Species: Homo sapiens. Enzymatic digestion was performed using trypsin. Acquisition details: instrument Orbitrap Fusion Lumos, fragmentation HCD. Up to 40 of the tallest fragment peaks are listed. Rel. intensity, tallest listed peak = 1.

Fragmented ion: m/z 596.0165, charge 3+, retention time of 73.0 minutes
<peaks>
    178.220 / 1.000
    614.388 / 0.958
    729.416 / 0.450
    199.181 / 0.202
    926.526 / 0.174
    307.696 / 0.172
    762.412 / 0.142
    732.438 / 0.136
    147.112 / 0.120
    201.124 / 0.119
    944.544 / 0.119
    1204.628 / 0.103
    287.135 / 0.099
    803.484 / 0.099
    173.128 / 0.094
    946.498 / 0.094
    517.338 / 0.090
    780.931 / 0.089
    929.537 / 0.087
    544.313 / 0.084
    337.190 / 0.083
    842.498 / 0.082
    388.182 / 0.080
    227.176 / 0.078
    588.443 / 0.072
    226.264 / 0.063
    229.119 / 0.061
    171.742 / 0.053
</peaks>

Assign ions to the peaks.
147.112,y1
517.338,y5
614.388,y6
307.696,y6++
729.416,y7
842.498,y8
929.537,y9
1204.628,y12
227.176,b2
944.544,b8
926.526,b8-H2O
199.181,a2
173.128,int(SI-CO)
201.124,int(SI)
229.119,int(ID)
544.313,int(K(+114.04)LTS)

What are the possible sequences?
- LLK(+114.04)LTSSSIDPGLSIK | 99%

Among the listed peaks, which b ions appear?
b2 and b8.

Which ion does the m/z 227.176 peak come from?
The signal at m/z 227.176 corresponds to b2, namely the first 2 residues (LL), charge 1+.

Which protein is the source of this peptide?
Deoxynucleotidyltransferase terminal-interacting protein 2 (DNTTIP2, Q5QJE6), residues 556 to 571.

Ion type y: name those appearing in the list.
y1, y5, y6, y7, y8, y9 and y12.